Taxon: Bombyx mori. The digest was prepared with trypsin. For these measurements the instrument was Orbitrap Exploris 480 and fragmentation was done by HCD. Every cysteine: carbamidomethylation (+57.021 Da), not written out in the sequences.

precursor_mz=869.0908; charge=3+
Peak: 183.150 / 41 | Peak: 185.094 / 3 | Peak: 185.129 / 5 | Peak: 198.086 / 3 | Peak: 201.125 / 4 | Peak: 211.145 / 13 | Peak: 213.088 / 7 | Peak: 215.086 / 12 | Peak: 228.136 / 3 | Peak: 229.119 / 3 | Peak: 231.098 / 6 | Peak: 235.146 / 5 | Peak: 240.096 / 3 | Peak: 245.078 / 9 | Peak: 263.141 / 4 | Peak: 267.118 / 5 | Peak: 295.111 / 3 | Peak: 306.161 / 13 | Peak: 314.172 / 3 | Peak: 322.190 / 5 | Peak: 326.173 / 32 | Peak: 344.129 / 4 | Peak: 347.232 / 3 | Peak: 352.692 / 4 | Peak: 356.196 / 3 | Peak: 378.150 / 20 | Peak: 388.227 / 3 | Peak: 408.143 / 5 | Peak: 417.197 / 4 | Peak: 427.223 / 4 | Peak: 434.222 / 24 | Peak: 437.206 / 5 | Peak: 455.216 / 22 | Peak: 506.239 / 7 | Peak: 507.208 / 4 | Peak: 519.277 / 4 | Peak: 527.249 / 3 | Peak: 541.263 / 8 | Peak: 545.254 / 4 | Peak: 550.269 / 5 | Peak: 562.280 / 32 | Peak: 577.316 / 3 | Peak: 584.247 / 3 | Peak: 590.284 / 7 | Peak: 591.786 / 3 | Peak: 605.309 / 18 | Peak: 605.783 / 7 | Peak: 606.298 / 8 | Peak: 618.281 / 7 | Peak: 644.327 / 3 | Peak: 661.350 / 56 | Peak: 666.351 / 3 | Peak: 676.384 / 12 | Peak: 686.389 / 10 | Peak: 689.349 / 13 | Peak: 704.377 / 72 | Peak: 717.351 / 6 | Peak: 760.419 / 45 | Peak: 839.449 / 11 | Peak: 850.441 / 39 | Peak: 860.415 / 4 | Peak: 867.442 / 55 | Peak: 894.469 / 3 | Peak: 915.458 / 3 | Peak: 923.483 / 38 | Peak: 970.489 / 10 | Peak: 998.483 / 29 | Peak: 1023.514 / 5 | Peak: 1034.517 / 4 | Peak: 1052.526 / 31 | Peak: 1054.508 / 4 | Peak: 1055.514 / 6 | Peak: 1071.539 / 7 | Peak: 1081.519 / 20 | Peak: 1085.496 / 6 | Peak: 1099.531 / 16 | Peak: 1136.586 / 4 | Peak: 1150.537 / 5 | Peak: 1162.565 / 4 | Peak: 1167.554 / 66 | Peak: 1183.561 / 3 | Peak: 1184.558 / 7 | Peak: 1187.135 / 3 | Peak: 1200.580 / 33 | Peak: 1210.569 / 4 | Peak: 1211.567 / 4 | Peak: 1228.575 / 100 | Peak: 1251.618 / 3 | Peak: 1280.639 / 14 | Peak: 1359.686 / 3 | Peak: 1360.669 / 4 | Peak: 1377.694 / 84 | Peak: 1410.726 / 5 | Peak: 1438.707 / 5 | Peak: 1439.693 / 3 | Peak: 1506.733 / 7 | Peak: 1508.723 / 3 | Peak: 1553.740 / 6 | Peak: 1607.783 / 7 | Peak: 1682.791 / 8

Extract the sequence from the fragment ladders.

Neutral precursor mass: 2604.251 Da, from m/z 869.0908 at charge 3+.

y series, reading in from the C-terminus, initial value water plus a proton (19.018):
y2 306.161: +287.143 = a gap consistent with M + R, or T + W
y3 434.222: +128.061 = Q
y4 562.280: +128.058 = Q
y5 661.350: +99.070 = V
y6 760.419: +99.069 = V
y7 923.483: +163.064 = Y
y8 1052.526: +129.043 = E
y9 1167.554: +115.028 = D
y10 1280.639: +113.085 = L/I
y11 1377.694: +97.055 = P
y12 1506.733: +129.039 = E
y13 1607.783: +101.050 = T
Beyond the last y ion, up to the whole peptide (MH+): 997.47 = a gap (residues unknown)

Here is the b series, read from the N-terminus and starting from a proton (1.007):
b 506.239: +505.232 = a gap (residues unknown)
b 605.309: +99.070 = V
b 704.377: +99.068 = V
b 867.442: +163.065 = Y
b 998.483: +131.041 = M
b 1099.531: +101.048 = T
b 1228.575: +129.044 = E
b 1438.707: +210.132 = a gap consistent with L/I + P
b 1553.740: +115.033 = D
b 1682.791: +129.051 = E

These singly charged ions give only part of the sequence: [505.232]VVYMTEPLDEYVVQQ[287.143]. Mass does not tell L from I, so L stands for either.

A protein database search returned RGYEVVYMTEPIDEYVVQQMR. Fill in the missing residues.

RGYE weighs 505.228, for the gap of 505.232.
MR weighs 287.142, for the gap of 287.143.
Calculated mass 2604.235 Da; observed 2604.251 Da.

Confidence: 0.99
Fragment ions: internal-PI-CO at 183.150, internal-EV-CO at 201.125, internal-PI at 211.145, internal-TE-H2O at 213.088, internal-VQ at 228.136, internal-EV at 229.119, internal-TE at 231.098, internal-VY-CO at 235.146, internal-DE at 245.078, internal-VY at 263.141, internal-YM-CO at 267.118, internal-YM at 295.111, y2 at 306.161, internal-PID at 326.173, b6 2+ at 352.692, internal-VQQ at 356.196, internal-DEY at 408.143, y3-NH3 at 417.197, y3 at 434.222, internal-EPID at 455.216, b4 at 506.239, internal-DEYV at 507.208, b9-H2O 2+ at 541.263, y4-NH3 at 545.254, b9 2+ at 550.269, y4 at 562.280, a5 at 577.316, b5 at 605.309, b10-H2O 2+ at 605.783, internal-PIDEY at 618.281, y5-NH3 at 644.327, y5 at 661.350, a6 at 676.384, y11 2+ at 689.349, b6 at 704.377, internal-PIDEYV at 717.351, y6 at 760.419, a7 at 839.449, b7 at 867.442, y7 at 923.483, a8 at 970.489, b8 at 998.483, y8-H2O at 1034.517, y8 at 1052.526, a9 at 1071.539, b9-H2O at 1081.519, b9 at 1099.531, y9 at 1167.554, a10 at 1200.580, b10-H2O at 1210.569, b10-H2O isotope at 1211.567, b10 at 1228.575, y10 at 1280.639, y11-H2O at 1359.686, y11-NH3 at 1360.669, y11 at 1377.694, a12 at 1410.726, b12 at 1438.707, y12 at 1506.733, b13 at 1553.740, y13 at 1607.783, b14 at 1682.791